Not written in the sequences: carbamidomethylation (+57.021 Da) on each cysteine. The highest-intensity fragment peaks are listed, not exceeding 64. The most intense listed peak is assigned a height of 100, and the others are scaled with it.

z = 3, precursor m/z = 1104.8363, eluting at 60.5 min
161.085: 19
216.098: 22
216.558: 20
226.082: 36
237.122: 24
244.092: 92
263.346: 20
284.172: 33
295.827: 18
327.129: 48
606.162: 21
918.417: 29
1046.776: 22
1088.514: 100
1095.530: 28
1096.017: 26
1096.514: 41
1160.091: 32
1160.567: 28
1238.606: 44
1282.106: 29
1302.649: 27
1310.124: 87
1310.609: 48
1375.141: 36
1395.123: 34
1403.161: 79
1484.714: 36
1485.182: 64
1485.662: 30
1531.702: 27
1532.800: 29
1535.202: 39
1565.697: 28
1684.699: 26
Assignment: NETYGEGSGVEILENRPYTDGPGGSGQYTHK - tentative, 60%
Neutral mass: 3311.487 Da
Interpreted peaks:
161.085: 19 unassigned
216.098: 22 a2
216.558: 20 unassigned
226.082: 36 b2-H2O
237.122: 24 unassigned
244.092: 92 b2
263.346: 20 unassigned
284.172: 33 y2
295.827: 18 unassigned
327.129: 48 b3-H2O
606.162: 21 unassigned
918.417: 29 unassigned
1046.776: 22 unassigned
1088.514: 100 y11
1095.530: 28 y20 2+
1096.017: 26 unassigned
1096.514: 41 unassigned
1160.091: 32 unassigned
1160.567: 28 unassigned
1238.606: 44 unassigned
1282.106: 29 unassigned
1302.649: 27 unassigned
1310.124: 87 y25 2+
1310.609: 48 unassigned
1375.141: 36 unassigned
1395.123: 34 unassigned
1403.161: 79 y27 2+
1484.714: 36 unassigned
1485.182: 64 unassigned
1485.662: 30 unassigned
1531.702: 27 unassigned
1532.800: 29 unassigned
1535.202: 39 y29 2+
1565.697: 28 unassigned
1684.699: 26 unassigned

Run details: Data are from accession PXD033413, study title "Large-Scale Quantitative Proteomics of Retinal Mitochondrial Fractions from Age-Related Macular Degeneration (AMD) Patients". Organism(s): Homo sapiens. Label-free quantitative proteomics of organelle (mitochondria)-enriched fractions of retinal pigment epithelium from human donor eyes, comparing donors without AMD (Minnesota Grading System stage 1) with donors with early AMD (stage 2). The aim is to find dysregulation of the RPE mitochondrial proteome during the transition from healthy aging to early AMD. Sample conditions: material: retinal pigment epithelium, organelle-enriched fraction; clinical group: no AMD (Minnesota Grading System stage 1). Digestion enzyme: trypsin. Acquired on Orbitrap Fusion Lumos.